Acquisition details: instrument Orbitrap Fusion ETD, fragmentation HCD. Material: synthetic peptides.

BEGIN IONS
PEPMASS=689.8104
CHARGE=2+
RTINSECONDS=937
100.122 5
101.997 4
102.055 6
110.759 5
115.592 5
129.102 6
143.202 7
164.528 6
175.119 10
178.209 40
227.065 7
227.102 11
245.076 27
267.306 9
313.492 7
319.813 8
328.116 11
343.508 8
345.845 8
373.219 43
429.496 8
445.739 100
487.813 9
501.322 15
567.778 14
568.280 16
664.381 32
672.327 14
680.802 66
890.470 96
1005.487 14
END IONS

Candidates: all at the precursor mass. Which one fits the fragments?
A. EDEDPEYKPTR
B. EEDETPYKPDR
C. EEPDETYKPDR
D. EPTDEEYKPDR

A - EDEDPEYKPTR.

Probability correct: 99%
Peak assignments: 445.739 = y7++, 890.470 = y7+, 680.802 = prec-H2O++, 373.219 = y3+, 664.381 = y5+, 245.076 = b2+, 568.280 = y9++ 13C, 501.322 = y4+, 1005.487 = y8+, 567.778 = y9++, 227.102 = int(PE), 175.119 = y1+, 227.065 = b2-H2O+, 102.055 = a1+